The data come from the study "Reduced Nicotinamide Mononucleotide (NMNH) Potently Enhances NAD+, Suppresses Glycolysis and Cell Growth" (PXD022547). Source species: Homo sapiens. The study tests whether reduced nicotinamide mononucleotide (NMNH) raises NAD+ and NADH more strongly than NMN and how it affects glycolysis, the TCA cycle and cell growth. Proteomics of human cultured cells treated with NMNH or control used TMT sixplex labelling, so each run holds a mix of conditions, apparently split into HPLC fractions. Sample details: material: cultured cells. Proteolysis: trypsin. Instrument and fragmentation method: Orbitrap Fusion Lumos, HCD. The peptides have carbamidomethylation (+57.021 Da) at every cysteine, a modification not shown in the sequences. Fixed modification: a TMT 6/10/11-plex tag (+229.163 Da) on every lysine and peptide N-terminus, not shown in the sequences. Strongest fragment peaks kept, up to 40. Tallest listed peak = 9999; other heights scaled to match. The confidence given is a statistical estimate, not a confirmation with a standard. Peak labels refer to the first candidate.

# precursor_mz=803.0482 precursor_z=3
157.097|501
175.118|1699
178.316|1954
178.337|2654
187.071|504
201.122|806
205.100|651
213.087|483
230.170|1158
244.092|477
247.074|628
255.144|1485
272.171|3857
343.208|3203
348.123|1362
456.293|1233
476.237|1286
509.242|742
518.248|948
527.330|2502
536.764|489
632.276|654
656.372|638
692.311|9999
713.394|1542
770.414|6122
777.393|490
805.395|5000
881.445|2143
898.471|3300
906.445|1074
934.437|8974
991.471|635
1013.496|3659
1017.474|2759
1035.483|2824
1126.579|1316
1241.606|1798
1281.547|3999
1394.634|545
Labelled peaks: 175.118 (y1); 187.071 (int. GE); 230.170 (tag ion); 244.092 (int. DQ); 247.074 (int. MD); 255.144 (y2-NH3); 272.171 (y2); 343.208 (y3); 348.123 (int. TMD); 456.293 (y4); 476.237 (b2); 527.330 (y5); 656.372 (y6); 692.311 (b4); 713.394 (y7); 770.414 (y8); 805.395 (b5); 881.445 (y9-NH3); 898.471 (y9); 906.445 (a6); 934.437 (b6); 1013.496 (y10); 1017.474 (b7-H2O); 1035.483 (b7); 1126.579 (y11); 1241.606 (y12); 1281.547 (b9); 1394.634 (b10)
Candidates, best first:
  MDTDLETMDLDQGGEALAPR, 99%
PTMs: only the fixed ones
Share of listed intensity explained: 87%
Source protein: U5 small nuclear ribonucleoprotein 200 kDa helicase (SNRNP200, O75643)
Order not fixed by the main ion series: M1-D2, T3-D4